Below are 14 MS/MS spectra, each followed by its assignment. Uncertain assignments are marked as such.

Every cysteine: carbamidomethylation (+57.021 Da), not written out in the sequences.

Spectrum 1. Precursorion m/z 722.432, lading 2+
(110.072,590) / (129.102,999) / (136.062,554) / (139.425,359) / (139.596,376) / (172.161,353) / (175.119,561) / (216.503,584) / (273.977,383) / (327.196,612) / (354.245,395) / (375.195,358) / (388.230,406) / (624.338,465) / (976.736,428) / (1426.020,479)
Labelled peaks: -
ID: no peptide assigned

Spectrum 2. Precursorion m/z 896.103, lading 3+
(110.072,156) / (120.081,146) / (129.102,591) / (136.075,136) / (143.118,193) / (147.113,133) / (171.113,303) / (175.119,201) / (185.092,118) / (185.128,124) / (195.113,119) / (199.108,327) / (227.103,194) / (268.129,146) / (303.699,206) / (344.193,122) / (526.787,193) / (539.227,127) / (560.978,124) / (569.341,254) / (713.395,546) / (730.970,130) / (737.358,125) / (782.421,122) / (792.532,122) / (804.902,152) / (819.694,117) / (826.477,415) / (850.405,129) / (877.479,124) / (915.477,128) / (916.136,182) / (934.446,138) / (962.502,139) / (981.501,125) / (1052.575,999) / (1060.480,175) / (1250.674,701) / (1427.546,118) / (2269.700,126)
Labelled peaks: -
ID: unassigned

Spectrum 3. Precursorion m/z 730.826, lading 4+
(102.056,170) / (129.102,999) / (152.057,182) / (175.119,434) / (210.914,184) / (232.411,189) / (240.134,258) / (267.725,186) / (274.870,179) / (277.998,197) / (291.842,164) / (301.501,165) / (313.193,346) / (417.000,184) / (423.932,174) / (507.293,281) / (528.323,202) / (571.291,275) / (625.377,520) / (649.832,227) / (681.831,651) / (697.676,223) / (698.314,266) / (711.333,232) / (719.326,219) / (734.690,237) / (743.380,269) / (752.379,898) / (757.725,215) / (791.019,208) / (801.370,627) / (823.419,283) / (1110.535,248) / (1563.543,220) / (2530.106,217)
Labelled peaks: -
ID: not identified

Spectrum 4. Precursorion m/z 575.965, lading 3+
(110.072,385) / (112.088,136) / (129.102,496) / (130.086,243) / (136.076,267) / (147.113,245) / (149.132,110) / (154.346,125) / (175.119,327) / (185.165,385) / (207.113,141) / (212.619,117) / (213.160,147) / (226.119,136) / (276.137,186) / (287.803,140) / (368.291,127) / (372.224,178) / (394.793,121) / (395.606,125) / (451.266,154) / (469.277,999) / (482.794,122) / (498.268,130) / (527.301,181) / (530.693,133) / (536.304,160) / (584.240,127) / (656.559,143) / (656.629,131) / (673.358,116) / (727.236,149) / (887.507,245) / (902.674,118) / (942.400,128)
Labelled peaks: -
ID: unassigned

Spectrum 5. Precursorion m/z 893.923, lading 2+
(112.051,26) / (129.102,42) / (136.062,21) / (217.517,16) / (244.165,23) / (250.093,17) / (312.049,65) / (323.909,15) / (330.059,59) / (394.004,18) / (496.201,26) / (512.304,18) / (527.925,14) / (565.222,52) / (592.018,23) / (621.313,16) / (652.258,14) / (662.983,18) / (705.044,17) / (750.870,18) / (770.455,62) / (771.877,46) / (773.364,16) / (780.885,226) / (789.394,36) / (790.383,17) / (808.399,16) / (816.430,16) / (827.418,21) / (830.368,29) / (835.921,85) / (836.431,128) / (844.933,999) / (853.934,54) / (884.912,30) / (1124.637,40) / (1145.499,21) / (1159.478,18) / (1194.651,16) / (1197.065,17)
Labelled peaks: -
ID: no confident match

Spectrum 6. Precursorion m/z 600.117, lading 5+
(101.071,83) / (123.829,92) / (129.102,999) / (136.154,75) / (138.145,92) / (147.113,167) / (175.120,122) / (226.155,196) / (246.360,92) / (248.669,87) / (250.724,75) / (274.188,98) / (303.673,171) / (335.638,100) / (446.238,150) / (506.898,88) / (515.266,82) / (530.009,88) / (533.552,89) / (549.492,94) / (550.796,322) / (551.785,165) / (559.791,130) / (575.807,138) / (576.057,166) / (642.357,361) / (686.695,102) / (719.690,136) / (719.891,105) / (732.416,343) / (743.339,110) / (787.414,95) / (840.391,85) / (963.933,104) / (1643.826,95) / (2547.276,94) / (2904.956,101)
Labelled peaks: -
ID: none found

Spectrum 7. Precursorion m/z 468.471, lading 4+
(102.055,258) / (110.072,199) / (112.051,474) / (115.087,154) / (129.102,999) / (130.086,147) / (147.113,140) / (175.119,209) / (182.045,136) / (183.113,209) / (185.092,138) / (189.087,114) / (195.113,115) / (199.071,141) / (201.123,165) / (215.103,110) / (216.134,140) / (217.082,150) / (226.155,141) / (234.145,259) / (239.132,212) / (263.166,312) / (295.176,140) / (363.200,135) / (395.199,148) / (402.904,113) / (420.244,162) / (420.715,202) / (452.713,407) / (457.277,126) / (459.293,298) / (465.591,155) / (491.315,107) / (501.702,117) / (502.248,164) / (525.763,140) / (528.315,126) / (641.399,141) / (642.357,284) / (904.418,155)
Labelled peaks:
- 102.055: E immonium
- 129.102: b2++
- 130.086: y1-NH3
- 147.113: y1
- 185.092: int. PS
- 189.087: int. SE-CO
- 199.071: int. SE-H2O
- 215.103: int. VD
- 216.134: y2-H2O
- 217.082: int. SE
- 226.155: int. PK
- 234.145: y2
- 395.199: y7-H3PO4++
- 452.713: y8-H3PO4++
- 457.277: b4
- 459.293: y4
- 501.702: y8++
- 502.248: y9-H3PO4++
- 528.315: y5-H3PO4
- 642.357: y6-H3PO4
- 904.418: y8-H3PO4
ID: KKAEPSEVDM(+15.99)NS(+79.97)PKSK, 0.99

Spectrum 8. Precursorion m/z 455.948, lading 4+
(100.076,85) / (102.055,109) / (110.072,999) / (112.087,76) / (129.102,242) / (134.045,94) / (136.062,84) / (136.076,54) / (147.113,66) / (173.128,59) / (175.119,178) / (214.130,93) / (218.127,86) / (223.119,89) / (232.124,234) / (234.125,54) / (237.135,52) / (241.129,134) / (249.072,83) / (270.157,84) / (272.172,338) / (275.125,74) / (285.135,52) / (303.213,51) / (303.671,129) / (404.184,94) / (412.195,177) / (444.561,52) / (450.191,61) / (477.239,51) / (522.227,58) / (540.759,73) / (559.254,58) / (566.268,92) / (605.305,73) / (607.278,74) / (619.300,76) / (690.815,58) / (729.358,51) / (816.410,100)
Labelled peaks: -
ID: unknown

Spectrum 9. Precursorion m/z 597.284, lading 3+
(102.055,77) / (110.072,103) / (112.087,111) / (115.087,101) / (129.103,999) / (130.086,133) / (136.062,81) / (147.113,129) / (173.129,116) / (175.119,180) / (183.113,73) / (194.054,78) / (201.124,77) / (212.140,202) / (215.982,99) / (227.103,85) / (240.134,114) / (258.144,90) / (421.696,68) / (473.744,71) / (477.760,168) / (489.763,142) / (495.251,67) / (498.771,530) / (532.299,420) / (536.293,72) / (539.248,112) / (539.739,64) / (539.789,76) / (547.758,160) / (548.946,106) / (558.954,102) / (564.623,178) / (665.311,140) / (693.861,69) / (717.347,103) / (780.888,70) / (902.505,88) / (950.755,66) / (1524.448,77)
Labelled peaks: -
ID: no reliable match

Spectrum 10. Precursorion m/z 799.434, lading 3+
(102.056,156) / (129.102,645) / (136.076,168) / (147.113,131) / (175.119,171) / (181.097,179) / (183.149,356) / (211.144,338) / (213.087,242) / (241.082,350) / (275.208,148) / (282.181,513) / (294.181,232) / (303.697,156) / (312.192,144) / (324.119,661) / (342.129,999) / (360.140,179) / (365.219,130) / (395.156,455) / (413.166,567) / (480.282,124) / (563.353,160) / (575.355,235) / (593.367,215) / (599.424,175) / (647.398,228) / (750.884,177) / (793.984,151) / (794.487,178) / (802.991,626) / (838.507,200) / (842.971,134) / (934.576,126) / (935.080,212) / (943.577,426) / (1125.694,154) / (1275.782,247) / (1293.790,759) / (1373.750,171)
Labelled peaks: -
ID: not identified

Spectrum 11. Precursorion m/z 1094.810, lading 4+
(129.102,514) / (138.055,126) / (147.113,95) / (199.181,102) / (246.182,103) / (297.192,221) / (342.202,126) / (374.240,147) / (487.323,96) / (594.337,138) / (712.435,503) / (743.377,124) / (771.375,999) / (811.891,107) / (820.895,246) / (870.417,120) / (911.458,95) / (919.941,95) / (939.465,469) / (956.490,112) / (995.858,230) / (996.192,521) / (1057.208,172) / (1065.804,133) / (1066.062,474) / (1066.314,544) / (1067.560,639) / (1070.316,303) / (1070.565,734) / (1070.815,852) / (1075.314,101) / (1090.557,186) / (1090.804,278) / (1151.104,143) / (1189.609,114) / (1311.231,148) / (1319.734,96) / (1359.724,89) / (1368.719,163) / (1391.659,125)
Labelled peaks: -
ID: no confident match

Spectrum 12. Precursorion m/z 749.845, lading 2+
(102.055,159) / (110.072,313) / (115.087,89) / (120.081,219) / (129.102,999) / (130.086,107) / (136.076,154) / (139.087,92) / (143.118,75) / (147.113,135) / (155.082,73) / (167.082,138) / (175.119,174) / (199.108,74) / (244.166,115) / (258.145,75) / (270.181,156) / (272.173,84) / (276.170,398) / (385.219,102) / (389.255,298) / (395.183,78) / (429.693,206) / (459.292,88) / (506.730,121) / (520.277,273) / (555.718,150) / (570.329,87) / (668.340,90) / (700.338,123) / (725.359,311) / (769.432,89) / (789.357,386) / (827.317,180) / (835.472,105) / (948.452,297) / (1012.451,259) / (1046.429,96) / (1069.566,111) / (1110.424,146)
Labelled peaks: -
ID: unidentified

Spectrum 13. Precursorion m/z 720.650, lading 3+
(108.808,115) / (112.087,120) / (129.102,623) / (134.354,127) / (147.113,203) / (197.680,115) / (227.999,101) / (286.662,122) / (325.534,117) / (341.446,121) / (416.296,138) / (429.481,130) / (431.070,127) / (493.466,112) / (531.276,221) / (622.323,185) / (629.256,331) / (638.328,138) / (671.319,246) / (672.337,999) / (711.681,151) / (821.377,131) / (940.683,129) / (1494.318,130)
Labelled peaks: -
ID: none found

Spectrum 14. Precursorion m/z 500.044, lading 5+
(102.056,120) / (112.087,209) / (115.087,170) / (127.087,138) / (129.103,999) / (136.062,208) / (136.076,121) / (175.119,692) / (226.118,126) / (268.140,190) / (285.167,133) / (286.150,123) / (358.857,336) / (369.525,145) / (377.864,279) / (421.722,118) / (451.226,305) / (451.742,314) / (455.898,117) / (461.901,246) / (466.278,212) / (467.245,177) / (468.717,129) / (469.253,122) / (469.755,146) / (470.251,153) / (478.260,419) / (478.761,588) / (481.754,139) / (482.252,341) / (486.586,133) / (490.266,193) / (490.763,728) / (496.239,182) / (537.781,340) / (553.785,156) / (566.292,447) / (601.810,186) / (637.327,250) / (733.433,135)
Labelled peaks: -
ID: no confident match

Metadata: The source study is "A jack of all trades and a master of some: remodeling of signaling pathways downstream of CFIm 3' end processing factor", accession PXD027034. Material from Homo sapiens was analysed. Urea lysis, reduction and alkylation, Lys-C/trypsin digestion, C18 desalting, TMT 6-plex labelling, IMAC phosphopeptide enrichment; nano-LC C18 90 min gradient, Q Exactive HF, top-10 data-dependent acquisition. Instrument: Q Exactive HF.